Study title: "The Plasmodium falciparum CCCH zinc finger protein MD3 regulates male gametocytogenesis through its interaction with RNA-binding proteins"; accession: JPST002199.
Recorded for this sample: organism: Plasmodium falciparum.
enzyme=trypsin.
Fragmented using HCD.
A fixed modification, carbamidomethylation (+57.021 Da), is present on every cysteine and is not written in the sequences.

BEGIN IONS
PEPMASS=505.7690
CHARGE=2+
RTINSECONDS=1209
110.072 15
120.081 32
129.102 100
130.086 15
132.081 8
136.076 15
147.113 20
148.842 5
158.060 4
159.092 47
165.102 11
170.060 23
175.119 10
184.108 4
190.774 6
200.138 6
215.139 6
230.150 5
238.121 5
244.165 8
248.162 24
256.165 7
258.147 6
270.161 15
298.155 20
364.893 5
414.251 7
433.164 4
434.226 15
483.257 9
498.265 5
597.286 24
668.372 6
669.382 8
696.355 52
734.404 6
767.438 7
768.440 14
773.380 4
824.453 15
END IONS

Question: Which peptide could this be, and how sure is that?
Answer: WKVYGETK [99%]

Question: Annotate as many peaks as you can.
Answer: {"129.102": "y1-H2O", "130.086": "y1-NH3", "136.076": "immonium Y", "147.113": "y1", "159.092": "immonium W", "230.150": "y2-H2O", "248.162": "y2", "298.155": "b2-NH3", "414.251": "b3", "434.226": "y4", "597.286": "y5", "696.355": "y6", "824.453": "y7"}